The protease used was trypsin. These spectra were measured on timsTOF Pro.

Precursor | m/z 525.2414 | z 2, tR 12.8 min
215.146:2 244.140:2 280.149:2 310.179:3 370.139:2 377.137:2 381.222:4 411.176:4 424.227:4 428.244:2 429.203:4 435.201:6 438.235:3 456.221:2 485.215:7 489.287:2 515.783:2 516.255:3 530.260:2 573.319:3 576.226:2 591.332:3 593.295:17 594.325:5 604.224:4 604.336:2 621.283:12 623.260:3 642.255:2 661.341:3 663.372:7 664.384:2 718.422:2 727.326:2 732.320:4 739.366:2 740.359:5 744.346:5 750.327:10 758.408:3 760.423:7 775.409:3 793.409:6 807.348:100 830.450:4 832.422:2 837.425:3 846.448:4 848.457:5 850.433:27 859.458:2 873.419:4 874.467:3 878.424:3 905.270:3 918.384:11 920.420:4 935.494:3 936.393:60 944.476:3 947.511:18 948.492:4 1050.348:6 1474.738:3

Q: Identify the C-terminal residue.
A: Lysine (K).

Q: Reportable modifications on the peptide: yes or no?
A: Yes; carbamidomethylation on C7.

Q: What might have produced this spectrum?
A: LEGEWAC(+57.02)GK
Est. probability: 0.99

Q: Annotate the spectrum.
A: y4 435.20 | y5 621.28 | y6 750.33 | y7 807.35 | y8 936.39 | b4 429.20 | y6-H2O 732.32 | y8-H2O 918.38

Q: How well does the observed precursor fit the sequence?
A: The calculated value is m/z 525.2397, and the resulting error is +3.3 ppm.

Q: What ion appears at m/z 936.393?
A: The m/z 936.393 peak is y8, meaning the last 8 residues (EGEWACGK), charge 1+.

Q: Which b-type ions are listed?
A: b4.